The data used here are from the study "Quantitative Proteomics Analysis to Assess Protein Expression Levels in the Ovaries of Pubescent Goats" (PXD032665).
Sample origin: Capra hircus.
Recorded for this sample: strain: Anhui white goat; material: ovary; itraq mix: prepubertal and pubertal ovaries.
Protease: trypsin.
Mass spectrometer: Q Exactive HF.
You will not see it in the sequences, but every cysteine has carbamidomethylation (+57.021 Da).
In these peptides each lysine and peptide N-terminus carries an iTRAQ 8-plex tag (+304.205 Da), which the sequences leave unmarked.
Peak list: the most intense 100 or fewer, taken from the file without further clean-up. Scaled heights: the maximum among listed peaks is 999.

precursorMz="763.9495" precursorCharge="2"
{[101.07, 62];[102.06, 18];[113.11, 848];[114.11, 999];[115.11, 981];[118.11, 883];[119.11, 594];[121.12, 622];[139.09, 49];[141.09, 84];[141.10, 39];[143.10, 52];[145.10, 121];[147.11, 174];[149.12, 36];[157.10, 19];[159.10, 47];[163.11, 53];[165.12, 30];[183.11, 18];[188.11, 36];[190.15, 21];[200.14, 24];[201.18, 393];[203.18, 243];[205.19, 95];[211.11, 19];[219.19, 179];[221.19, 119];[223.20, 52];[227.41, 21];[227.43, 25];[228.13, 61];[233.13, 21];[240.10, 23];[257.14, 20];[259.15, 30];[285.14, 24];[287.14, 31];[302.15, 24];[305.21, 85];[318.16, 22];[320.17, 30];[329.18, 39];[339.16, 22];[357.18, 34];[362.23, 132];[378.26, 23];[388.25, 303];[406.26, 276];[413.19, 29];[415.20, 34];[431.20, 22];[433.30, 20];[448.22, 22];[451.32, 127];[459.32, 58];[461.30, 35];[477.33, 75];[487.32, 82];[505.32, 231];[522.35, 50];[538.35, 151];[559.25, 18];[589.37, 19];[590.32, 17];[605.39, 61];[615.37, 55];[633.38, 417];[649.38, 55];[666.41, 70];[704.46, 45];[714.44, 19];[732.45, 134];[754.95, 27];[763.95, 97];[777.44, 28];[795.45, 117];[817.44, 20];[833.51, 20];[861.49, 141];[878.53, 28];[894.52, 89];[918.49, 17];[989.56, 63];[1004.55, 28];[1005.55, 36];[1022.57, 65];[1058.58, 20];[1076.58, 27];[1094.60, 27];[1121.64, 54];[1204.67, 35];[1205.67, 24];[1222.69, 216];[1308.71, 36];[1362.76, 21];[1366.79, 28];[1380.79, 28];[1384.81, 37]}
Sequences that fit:
* TVQVEQSK [very strong, 99%]
Modified residues: only the fixed ones
Formula: C52[13C]14H115N17[15N]2O21
Calculated monoisotopic mass: 1525.8925 Da
Precursor error: -5.3 ppm
Bond coverage: 7 of 7
Measured neutral mass: 1525.884 Da
Order not shown by the fragments: none
Peak identities: 101.07 (immonium Q), 102.06 (immonium E), 113.11 (tag reporter), 114.11 (tag reporter), 115.11 (tag reporter), 118.11 (tag reporter), 119.11 (tag reporter), 121.12 (tag reporter), 305.21 (cleaved tag), 339.16 (QVE-18 internal), 357.18 (QVE internal), 378.26 (a1), 406.26 (b1), 433.30 (y1-18), 451.32 (y1), 477.33 (a2), 487.32 (b2-18), 505.32 (b2), 538.35 (y2), 605.39 (a3), 615.37 (b3-18), 633.38 (b3), 649.38 (y3-17), 666.41 (y3), 704.46 (a4), 714.44 (b4-18), 732.45 (b4), 754.95 (parent-18(2+)), 763.95 (parent(2+)), 777.44 (y4-18), 795.45 (y4), 833.51 (a5), 861.49 (b5), 894.52 (y5), 989.56 (b6), 1004.55 (y6-18), 1005.55 (y6-17), 1022.57 (y6), 1058.58 (b7-18), 1076.58 (b7), 1121.64 (y7)